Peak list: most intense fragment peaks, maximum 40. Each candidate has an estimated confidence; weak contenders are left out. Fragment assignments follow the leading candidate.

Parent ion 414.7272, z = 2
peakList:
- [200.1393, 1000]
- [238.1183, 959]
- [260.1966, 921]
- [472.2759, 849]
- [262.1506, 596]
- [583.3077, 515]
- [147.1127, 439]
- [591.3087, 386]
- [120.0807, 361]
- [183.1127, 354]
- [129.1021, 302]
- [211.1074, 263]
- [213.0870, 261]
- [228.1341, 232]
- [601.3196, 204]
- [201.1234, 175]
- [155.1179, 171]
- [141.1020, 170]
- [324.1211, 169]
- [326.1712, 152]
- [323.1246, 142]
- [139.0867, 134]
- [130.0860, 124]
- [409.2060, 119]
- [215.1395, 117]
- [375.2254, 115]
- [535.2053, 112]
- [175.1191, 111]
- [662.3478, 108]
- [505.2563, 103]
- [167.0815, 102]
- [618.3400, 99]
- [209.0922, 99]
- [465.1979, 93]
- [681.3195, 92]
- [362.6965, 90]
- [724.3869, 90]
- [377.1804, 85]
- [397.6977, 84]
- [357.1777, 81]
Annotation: 147.1127 -> y1; 260.1966 -> y2; 375.2254 -> y3; 472.2759 -> y4; 601.3196 -> y5; 228.1341 -> b2; 357.1777 -> b3; 129.1021 -> y1-18; 130.0860 -> y1-17; 583.3077 -> y5-18; 211.1074 -> b2-17; 200.1393 -> a2; 213.0870 -> int PD; 326.1712 -> int PDI
Sequence: NLEPDIK - 99%
Monoisotopic mass: 827.4389 Da | Cleavages seen: 5 of 6 | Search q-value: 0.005 | Taxon: Escherichia coli | Cleavage: one end was not made by the enzyme

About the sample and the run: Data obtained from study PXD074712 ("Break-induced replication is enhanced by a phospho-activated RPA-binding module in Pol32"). Organisms in this study: Escherichia coli and Saccharomyces cerevisiae. Sample conditions: material: recombinant Trx-Pol32 RBM (aa 248-264) fusion protein expressed in E. coli; treatment: in vitro kinase reaction with TAP-tagged Rim11. The protein sample was treated with trypsin for digestion. The spectra come from Orbitrap Exploris 480, and fragmentation was by HCD.